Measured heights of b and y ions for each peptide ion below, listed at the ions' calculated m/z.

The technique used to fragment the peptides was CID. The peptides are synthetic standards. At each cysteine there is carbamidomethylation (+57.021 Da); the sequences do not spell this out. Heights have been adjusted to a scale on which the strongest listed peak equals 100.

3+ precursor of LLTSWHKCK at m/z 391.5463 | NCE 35
m/z 147.1128 (1) <y1>
m/z 154.0754 (1) <y2^2+>
m/z 218.1228 (1) <y3^2+>
m/z 227.1754 (37) <b2>
m/z 286.6523 (1) <y4^2+>
m/z 307.1435 (1) <y2>
m/z 328.2231 (2) <b3>
m/z 415.2551 (1) <b4>
m/z 433.7478 (1) <b7^2+>
m/z 435.2384 (2) <y3>
m/z 473.7318 (100) <y7^2+>
m/z 513.7631 (5) <b8^2+>
m/z 530.2739 (62) <y8^2+>
m/z 572.2973 (1) <y4>
m/z 601.3344 (1) <b5>
m/z 738.3933 (1) <b6>
m/z 758.3766 (1) <y5>
m/z 845.4087 (1) <y6>
m/z 866.4883 (1) <b7>
m/z 946.4564 (1) <y7>

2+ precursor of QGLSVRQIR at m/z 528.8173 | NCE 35
m/z 175.1190 (59) <y1>
m/z 186.0873 (9) <b2>
m/z 288.2030 (24) <y2>
m/z 299.1714 (34) <b3>
m/z 336.2192 (13) <y5^2+>
m/z 379.7352 (15) <y6^2+>
m/z 385.2194 (8) <b7^2+>
m/z 386.2034 (12) <b4>
m/z 416.2616 (50) <y3>
m/z 436.2773 (27) <y7^2+>
m/z 441.7614 (25) <b8^2+>
m/z 464.7880 (31) <y8^2+>
m/z 485.2718 (30) <b5>
m/z 572.3627 (12) <y4>
m/z 641.3729 (27) <b6>
m/z 671.4311 (22) <y5>
m/z 758.4631 (13) <y6>
m/z 769.4315 (23) <b7>
m/z 871.5472 (3) <y7>
m/z 882.5156 (100) <b8>
m/z 928.5687 (12) <y8>

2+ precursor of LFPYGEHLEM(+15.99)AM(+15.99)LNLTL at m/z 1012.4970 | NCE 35
m/z 346.2336 (1) <y3>
m/z 358.2125 (1) <b3>
m/z 460.2766 (1) <y4>
m/z 479.2451 (1) <b8^2+>
m/z 521.2758 (1) <b4>
m/z 573.3607 (2) <y5>
m/z 578.2973 (1) <b5>
m/z 617.2841 (1) <b10^2+>
m/z 652.8026 (2) <b11^2+>
m/z 659.3307 (1) <y11^2+>
m/z 707.3399 (1) <b6>
m/z 720.3961 (3) <y6>
m/z 726.3203 (8) <b12^2+>
m/z 752.3627 (8) <y13^2+>
m/z 782.8624 (8) <b13^2+>
m/z 791.4332 (4) <y7>
m/z 839.8839 (40) <b14^2+>
m/z 844.3988 (3) <b7>
m/z 882.4208 (49) <y15^2+>
m/z 896.4258 (100) <b15^2+>
m/z 938.4686 (66) <y8>
m/z 946.9497 (61) <b16^2+>
m/z 957.4828 (6) <b8>
m/z 1067.5111 (3) <y9>
m/z 1086.5255 (10) <b9>
m/z 1180.5952 (2) <y10>
m/z 1233.5609 (9) <b10>
m/z 1304.5980 (14) <b11>
m/z 1317.6542 (2) <y11>
m/z 1446.6967 (1) <y12>
m/z 1451.6334 (20) <b12>
m/z 1503.7181 (3) <y13>
m/z 1564.7174 (16) <b13>
m/z 1666.7815 (1) <y14>
m/z 1678.7604 (5) <b14>
m/z 1763.8342 (3) <y15>
m/z 1791.8445 (1) <b15>